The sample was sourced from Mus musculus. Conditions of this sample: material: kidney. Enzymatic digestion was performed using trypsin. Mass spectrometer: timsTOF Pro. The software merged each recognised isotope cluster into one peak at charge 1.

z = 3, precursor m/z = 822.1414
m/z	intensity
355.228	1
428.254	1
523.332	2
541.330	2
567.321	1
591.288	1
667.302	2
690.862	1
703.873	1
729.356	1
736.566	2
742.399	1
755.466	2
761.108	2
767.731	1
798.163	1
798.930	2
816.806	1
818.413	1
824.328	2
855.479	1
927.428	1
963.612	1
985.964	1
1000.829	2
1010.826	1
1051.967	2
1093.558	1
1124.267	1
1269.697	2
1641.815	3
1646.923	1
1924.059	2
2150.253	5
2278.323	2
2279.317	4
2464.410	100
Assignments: b_4 (428.25), b_5-18 (523.33), b_5 (541.33), y_13^2+ (742.40), b_6 (755.47), y_14^2+ (798.93), y_15^2+ (855.48), b_8-18 (963.61), y_16 (1924.06), y_18 (2150.25), y_19 (2278.32), y_19 iso1 (2279.32), prec (2464.41)
Best match: SVQLLK[+86.0368]ILSQHPNHLQGQPIK, probability 40%